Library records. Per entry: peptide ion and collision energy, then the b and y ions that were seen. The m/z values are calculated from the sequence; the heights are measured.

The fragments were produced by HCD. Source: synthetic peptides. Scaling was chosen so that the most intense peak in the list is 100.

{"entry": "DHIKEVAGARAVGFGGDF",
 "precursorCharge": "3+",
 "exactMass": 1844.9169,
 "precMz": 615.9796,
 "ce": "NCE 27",
 "peak_list": {"166.086": [75.0, "y1"],"253.093": [20.0, "b2"],"281.113": [22.0, "y2"],"338.135": [2.0, "y3"],"366.177": [14.0, "b3"],"395.156": [3.0, "y4"],"397.214": [2.0, "b7^2+"],"494.272": [3.0, "b4"],"539.294": [3.0, "b10^2+"],"542.225": [1.0, "y5"],"574.812": [8.0, "b11^2+"],"599.246": [3.0, "y6"],"623.315": [2.0, "b5"],"624.346": [23.0, "b12^2+"],"652.857": [15.0, "b13^2+"],"722.383": [4.0, "b6"],"726.391": [25.0, "b14^2+"],"754.902": [20.0, "b15^2+"],"783.413": [41.0, "b16^2+"],"793.420": [4.0, "b7"],"797.423": [1.0, "y16^2+"],"840.926": [100.0, "b17^2+"],"850.442": [1.0, "b8"]}}

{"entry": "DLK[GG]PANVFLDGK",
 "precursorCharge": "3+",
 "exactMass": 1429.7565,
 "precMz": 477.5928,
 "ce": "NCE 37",
 "peak_list": {"147.113": [19.0, "y1"],"204.134": [100.0, "y2"],"229.118": [14.0, "b2"],"290.160": [6.0, "y5^2+"],"319.161": [83.0, "y3"],"377.198": [2.0, "b6^2+"],"432.245": [60.0, "y4"],"471.256": [50.0, "b3"],"480.761": [3.0, "y9^2+"],"579.314": [80.0, "y5"],"639.346": [9.0, "b5"],"678.382": [12.0, "y6"],"753.389": [13.0, "b6"],"792.425": [4.0, "y7"],"863.462": [5.0, "y8"],"960.515": [4.0, "y9"]}}

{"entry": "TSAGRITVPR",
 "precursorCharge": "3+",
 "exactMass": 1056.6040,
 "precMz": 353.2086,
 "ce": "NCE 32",
 "peak_list": {"175.119": [42.0, "y1"],"189.087": [5.0, "b2"],"272.172": [18.0, "y2"],"371.240": [7.0, "y3"],"399.751": [27.0, "y7^2+"],"435.269": [71.0, "y8^2+"],"472.288": [18.0, "y4"],"478.785": [100.0, "y9^2+"],"585.372": [20.0, "y5"]}}

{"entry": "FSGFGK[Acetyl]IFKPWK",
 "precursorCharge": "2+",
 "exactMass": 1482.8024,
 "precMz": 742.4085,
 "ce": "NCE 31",
 "peak_list": {"147.113": [8.0, "y1"],"235.108": [14.0, "b2"],"292.129": [13.0, "b3"],"430.245": [100.0, "y3"],"523.313": [13.0, "y8^2+"],"558.340": [36.0, "y4"],"596.847": [10.0, "y9^2+"],"625.358": [38.0, "y10^2+"],"668.874": [36.0, "y11^2+"],"705.408": [39.0, "y5"],"818.492": [41.0, "y6"],"988.598": [14.0, "y7"],"1045.619": [72.0, "y8"],"1249.709": [14.0, "y10"]}}

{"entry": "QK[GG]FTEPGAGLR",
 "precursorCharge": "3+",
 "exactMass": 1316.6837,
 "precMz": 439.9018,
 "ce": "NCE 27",
 "peak_list": {"175.119": [5.0, "y1"],"285.672": [100.0, "y6^2+"],"288.203": [1.0, "y2"],"345.224": [19.0, "y3"],"371.204": [3.0, "b2"],"416.262": [17.0, "y4"],"473.283": [64.0, "y5"],"518.272": [4.0, "b3"],"570.336": [78.0, "y6"],"619.320": [3.0, "b4"],"699.378": [1.0, "y7"],"748.362": [10.0, "b5"]}}

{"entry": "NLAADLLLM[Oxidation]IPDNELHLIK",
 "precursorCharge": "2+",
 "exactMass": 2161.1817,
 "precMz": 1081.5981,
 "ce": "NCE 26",
 "peak_list": {"228.134": [10.5, "b2"],"299.171": [5.3, "b3"],"373.281": [5.3, "y3"],"485.235": [10.5, "b5"],"510.340": [5.3, "y4"],"598.320": [21.1, "b6"],"711.404": [21.1, "b7"],"824.488": [15.8, "b8"],"968.035": [5.3, "y17^2+"],"971.523": [31.6, "b9"],"1008.545": [5.3, "b18^2+"],"1078.589": [100.0, "y9"],"1084.607": [26.3, "b10"],"1191.673": [26.3, "y10"],"1338.709": [26.3, "y11"],"1451.793": [21.1, "y12"],"1564.877": [5.3, "y13"]}}

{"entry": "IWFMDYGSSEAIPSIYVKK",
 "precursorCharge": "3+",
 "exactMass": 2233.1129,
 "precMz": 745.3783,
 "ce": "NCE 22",
 "peak_list": {"300.171": [28.0, "b2"],"417.758": [6.0, "y7^2+"],"447.239": [5.0, "b3"],"578.280": [1.0, "b4"],"689.882": [4.0, "y13^2+"],"693.307": [1.0, "b5"],"771.414": [6.0, "y14^2+"],"828.928": [11.0, "y15^2+"],"834.508": [21.0, "y7"],"894.448": [22.0, "y16^2+"],"947.592": [2.0, "y8"],"967.982": [100.0, "y17^2+"],"1018.630": [2.0, "y9"],"1061.022": [11.0, "y18^2+"],"1216.498": [1.0, "b10"],"1287.535": [3.0, "b11"]}}

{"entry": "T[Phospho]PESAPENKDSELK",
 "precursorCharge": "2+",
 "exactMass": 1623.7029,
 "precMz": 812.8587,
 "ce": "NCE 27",
 "peak_list": {"147.113": [3.0, "y1"],"260.197": [8.0, "y2"],"279.074": [3.0, "b2"],"408.117": [4.0, "b3"],"476.271": [11.0, "y4"],"495.149": [2.0, "b4"],"530.269": [3.0, "y9^2+"],"565.788": [1.0, "y10^2+"],"566.186": [1.0, "b5"],"591.298": [3.0, "y5"],"609.304": [19.0, "y11^2+"],"673.825": [30.0, "y12^2+"],"719.393": [1.0, "y6"],"722.352": [100.0, "y13^2+"],"833.436": [4.0, "y7"],"1059.532": [41.0, "y9"],"1130.569": [10.0, "y10"],"1217.601": [30.0, "y11"],"1346.643": [3.0, "y12"],"1365.521": [3.0, "b12"],"1443.696": [2.0, "y13"]}}

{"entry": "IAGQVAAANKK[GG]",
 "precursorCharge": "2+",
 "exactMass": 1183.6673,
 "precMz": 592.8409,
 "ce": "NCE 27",
 "peak_list": {"185.128": [19.0, "b2"],"261.156": [10.0, "y1"],"370.208": [21.0, "b4"],"469.277": [18.0, "b5"],"500.780": [19.0, "y9^2+"],"503.294": [9.0, "y3"],"536.299": [14.0, "y10^2+"],"574.331": [36.0, "y4"],"645.368": [56.0, "y5"],"716.405": [100.0, "y6"],"815.473": [64.0, "y7"],"1000.553": [33.0, "y9"],"1071.591": [13.0, "y10"]}}

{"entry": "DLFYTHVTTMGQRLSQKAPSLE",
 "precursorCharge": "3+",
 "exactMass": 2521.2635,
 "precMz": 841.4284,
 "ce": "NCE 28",
 "peak_list": {"148.060": [28.6, "y1"],"229.118": [85.7, "b2"],"261.145": [28.6, "y2"],"376.187": [57.1, "b3"],"445.229": [100.0, "y4"],"516.266": [28.6, "y5"],"777.357": [14.3, "b6"],"823.930": [71.4, "y15^2+"],"832.417": [28.6, "b14^2+"],"873.464": [42.8, "y16^2+"],"876.425": [28.6, "b7"],"941.994": [57.1, "y17^2+"],"992.518": [42.8, "y18^2+"],"1004.009": [28.6, "b17^2+"],"1039.528": [57.1, "b18^2+"],"1074.049": [42.8, "y19^2+"],"1131.570": [14.3, "b20^2+"],"1147.583": [14.3, "y20^2+"]}}

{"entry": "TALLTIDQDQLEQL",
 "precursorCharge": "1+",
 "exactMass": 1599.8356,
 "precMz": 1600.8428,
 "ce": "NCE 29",
 "peak_list": {"173.092": [7.5, "b2"],"260.160": [7.5, "y2"],"286.176": [50.7, "b3"],"399.260": [38.8, "b4"],"500.308": [73.1, "b5"],"613.392": [55.2, "b6"],"630.346": [10.4, "y5"],"728.419": [44.8, "b7"],"856.477": [29.9, "b8"],"873.431": [25.4, "y7"],"971.504": [74.6, "b9"],"1099.563": [100.0, "b10"],"1101.542": [13.4, "y9"],"1212.647": [98.5, "b11"],"1341.690": [47.8, "b12"],"1469.748": [26.9, "b13"]}}